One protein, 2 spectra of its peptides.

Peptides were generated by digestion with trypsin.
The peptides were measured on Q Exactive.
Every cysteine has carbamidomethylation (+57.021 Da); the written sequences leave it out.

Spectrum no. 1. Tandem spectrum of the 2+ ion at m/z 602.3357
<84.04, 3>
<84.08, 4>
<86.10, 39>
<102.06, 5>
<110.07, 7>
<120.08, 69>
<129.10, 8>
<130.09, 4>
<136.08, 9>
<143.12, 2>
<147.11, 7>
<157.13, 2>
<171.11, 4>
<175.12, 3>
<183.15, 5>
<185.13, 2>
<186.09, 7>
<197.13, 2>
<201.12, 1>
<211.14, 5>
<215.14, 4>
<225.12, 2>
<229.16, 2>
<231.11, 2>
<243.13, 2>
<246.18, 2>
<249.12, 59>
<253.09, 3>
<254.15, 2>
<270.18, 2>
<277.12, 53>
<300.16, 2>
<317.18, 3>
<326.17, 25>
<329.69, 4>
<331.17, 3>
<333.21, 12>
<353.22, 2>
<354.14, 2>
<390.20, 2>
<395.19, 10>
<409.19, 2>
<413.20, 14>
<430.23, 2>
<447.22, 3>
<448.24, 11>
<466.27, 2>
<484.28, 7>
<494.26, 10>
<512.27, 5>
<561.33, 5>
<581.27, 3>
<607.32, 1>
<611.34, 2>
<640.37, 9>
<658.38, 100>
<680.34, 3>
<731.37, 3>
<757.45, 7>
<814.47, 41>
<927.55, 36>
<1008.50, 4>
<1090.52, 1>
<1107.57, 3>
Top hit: FEIGVPLDSVK
Estimated confidence: 0.99
Labelled peaks: 84.04 Imm-E-H2O | 84.08 Imm-K-NH3 | 86.10 Imm-L/I | 102.06 Imm-E | 120.08 Imm-F | 129.10 y1-H2O | 130.09 y1-NH3 | 143.12 int. IG-CO | 147.11 y1 | 171.11 int. IG | 183.15 int. PL-CO | 197.13 int. VP | 211.14 int. PL | 215.14 int. EI-CO | 225.12 int. EI-H2O | 229.16 y2-NH3 | 243.13 int. EI | 246.18 y2 | 249.12 a2 | 254.15 int. GVP | 270.18 int. IGV | 277.12 b2 | 300.16 int. EIG | 326.17 int. PLD | 329.69 y6++ | 333.21 y3 | 390.20 b3 | 413.20 int. PLDS | 430.23 y4-H2O | 447.22 b4 | 448.24 y4 | 512.27 int. PLDSV | 561.33 y5 | 640.37 y6-H2O | 658.38 y6 | 757.45 y7 | 814.47 y8 | 927.55 y9

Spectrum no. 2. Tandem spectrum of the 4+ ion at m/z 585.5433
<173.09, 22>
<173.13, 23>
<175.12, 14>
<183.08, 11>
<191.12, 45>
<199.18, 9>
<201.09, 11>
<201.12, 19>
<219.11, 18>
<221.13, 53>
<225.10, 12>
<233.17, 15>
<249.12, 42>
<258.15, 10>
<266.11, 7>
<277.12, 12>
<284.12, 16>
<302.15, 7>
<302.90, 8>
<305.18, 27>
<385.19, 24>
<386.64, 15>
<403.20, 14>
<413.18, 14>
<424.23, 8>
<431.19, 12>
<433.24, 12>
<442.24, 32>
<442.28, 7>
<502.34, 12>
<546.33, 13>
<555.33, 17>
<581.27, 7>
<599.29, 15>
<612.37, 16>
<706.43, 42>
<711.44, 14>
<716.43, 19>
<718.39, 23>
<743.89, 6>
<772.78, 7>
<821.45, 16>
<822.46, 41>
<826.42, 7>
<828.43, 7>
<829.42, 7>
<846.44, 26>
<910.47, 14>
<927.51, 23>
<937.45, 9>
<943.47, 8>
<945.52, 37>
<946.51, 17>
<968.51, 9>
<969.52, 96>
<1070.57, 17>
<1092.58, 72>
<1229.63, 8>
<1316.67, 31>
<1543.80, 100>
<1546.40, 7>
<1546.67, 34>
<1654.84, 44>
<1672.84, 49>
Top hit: EATFAFEGGISHFVQYLHGTK
Estimated confidence: 0.99
Labelled peaks: 173.09 a2 | 173.13 int. IS-CO | 183.08 b2-H2O | 191.12 int. FA-CO | 201.09 b2 | 201.12 int. IS | 219.11 int. FA | 221.13 int. TF-CO | 225.10 int. SH | 249.12 int. TF | 258.15 int. GIS | 277.12 int. FE | 284.12 b3-H2O | 305.18 y3 | 424.23 y4-H2O | 431.19 b4-H2O | 442.24 y4 | 555.33 y5 | 718.39 y6 | 743.89 y13++ | 828.43 y7-H2O | 829.42 y7-NH3 | 846.44 y7 | 910.47 y16++ | 927.51 y8-H2O | 937.45 y17-NH3++ | 945.52 y8 | 1092.58 y9 | 1229.63 y10 | 1316.67 y11 | 1543.80 y14 | 1654.84 y15-H2O | 1672.84 y15

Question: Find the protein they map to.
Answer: DNA gyrase subunit B (gyrB, A0A0B7GWD5, Treponema phagedenis).

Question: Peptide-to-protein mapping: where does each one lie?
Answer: FEIGVPLDSVK (145-155), EATFAFEGGISHFVQYLHGTK (215-235).

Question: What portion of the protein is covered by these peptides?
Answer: The protein has 638 residues and they cover 32 of them (5%).